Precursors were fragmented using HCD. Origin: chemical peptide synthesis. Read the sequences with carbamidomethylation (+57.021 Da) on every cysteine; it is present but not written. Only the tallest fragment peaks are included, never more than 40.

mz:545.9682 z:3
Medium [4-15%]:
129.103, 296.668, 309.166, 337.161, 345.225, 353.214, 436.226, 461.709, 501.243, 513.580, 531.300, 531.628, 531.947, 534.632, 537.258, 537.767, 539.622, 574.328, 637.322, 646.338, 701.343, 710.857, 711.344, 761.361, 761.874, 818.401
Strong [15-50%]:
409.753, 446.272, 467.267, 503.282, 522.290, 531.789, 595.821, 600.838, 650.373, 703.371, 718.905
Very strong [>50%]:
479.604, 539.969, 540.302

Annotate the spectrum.
296.668 [b6²⁺] | 309.166 [a4] | 337.161 [b4] | 345.225 [y3] | 353.214 [b7²⁺] | 409.753 [b8²⁺] | 436.226 [b5] | 446.272 [y4] | 467.267 [b9²⁺] | 479.604 [y12³⁺] | 503.282 [y13³⁺] | 522.290 [y14³⁺] | 531.789 [b10²⁺] | 539.969 [parent-H2O³⁺] | 540.302 [parent-NH3³⁺] | 574.328 [y5] | 595.821 [b11²⁺] | 600.838 [y10²⁺] | 646.338 [b12²⁺] | 650.373 [y11²⁺] | 703.371 [y6] | 718.905 [y12²⁺] | 818.401 [y7]

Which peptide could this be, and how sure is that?
#1 AGAHVRILDEQTVAR	99%